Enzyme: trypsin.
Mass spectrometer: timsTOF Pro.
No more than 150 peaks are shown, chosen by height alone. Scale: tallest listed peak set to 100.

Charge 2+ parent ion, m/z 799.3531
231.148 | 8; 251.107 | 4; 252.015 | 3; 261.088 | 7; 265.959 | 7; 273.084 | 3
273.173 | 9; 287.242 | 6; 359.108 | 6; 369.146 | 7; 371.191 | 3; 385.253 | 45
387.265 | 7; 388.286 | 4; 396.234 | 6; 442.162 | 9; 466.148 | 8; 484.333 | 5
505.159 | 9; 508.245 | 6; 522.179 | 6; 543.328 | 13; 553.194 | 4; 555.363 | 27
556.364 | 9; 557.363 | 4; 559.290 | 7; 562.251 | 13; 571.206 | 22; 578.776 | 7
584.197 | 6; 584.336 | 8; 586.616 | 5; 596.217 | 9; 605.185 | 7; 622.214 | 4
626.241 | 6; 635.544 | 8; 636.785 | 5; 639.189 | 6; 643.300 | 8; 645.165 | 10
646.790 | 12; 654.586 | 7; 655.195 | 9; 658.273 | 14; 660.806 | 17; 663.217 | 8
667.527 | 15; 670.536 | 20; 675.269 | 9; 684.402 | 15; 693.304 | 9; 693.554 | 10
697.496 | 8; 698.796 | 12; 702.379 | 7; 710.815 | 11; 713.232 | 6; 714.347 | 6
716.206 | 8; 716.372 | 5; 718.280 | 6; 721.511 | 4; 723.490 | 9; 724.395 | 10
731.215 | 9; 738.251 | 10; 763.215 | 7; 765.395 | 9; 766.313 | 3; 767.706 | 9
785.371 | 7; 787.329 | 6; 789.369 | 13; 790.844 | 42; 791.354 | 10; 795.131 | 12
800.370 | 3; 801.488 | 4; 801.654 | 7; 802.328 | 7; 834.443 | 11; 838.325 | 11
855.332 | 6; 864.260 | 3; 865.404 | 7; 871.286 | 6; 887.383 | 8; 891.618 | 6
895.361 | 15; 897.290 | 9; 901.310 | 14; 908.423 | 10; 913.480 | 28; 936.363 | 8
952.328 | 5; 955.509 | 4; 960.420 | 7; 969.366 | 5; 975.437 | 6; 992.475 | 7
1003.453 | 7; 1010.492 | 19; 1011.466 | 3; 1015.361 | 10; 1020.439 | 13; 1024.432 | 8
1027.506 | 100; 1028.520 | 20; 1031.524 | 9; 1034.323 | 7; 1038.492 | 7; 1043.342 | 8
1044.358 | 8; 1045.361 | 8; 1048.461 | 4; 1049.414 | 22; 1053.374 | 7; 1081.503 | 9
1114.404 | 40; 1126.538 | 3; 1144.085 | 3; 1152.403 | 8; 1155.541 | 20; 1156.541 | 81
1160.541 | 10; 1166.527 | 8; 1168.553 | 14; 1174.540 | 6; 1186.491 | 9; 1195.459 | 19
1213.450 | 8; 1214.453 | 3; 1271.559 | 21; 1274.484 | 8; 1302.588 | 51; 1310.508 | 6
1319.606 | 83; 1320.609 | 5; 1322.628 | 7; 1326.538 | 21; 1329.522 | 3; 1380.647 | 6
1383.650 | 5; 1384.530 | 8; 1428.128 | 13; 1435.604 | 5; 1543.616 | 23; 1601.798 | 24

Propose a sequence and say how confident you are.
DYYENDNEAVLPR
Confidence: confident

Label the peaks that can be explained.
m/z 1027.506: y9
m/z 1319.606: y11
m/z 1156.541: y10
m/z 1302.588: y11-NH3
m/z 385.253: y3
m/z 790.844: prec-NH3++
m/z 1114.404: b9
m/z 913.480: y8
m/z 555.363: y5
m/z 571.206: b4
m/z 1326.538: b11
m/z 1195.459: b10-H2O
m/z 1010.492: y9-NH3
m/z 684.402: y6
m/z 1015.361: a8
m/z 442.162: b3
m/z 556.364: y5 13C
m/z 897.290: b7-NH3
m/z 1043.342: b8
m/z 1213.450: b10
m/z 261.088: b2-H2O
m/z 578.776: y10++
m/z 522.179: YEND internal
m/z 1320.609: y11 13C
m/z 553.194: b4-H2O
m/z 557.363: y5 13C2
m/z 1214.453: b10 13C

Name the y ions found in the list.
y3, y5, y6, y8, y9, y10 and y11.

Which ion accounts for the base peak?
m/z 1027.506 = y9; the last 9 residues (NDNEAVLPR), charge 1+.

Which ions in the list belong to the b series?
b3, b4, b8, b9, b10 and b11.

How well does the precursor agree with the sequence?
A theoretical m/z of 799.3601 puts the error at -8.7 ppm.